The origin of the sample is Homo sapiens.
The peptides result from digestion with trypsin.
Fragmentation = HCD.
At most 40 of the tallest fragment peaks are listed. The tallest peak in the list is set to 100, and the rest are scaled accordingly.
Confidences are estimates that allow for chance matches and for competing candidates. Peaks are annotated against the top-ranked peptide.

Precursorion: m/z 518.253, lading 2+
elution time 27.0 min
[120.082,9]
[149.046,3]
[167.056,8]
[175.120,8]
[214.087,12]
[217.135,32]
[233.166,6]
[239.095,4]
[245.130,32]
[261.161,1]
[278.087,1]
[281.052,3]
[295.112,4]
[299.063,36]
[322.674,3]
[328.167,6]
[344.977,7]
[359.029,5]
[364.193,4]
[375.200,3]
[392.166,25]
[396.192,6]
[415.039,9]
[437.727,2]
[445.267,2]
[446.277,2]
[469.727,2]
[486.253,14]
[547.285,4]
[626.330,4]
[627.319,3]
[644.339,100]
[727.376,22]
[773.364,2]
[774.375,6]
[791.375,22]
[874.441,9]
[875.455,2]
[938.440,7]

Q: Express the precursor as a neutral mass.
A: Mass (neutral) 1034.491 Da, computed as (m/z − 1.00728) × 2.

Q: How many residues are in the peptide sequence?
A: 9 residues long.

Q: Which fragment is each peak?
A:
y(1): 175.120
y(3): 375.200
y(5): 547.285
y(6): 644.339
y(6)++: 322.674
y(7): 791.375
y(7)++: 396.192
y(8): 938.440
y(8)++: 469.727
b(2): 245.130
b(3): 392.166
y(6)-H2O: 626.330
y(6)-NH3: 627.319
y(7)-CH4SO: 727.376
y(7)-H2O: 773.364
y(7)-CH4SO++: 364.193
y(8)-CH4SO: 874.441
y(8)-CH4SO++: 437.727
b(3)-CH4SO: 328.167
a(2): 217.135
p-CH4SO++: 486.253
int FM(ox): 295.112
F immonium: 120.082

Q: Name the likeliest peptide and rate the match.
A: PFM(ox)PTAAER 0.99

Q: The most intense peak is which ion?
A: m/z 644.339 represents y(6), namely the last 6 residues (PTAAER), charge 1+.

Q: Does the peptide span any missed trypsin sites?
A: None.

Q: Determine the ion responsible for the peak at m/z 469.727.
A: At m/z 469.727: y(8)++, corresponding to the last 8 residues (FMPTAAER), charge 2+.

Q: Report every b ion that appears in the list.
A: b2 and b3.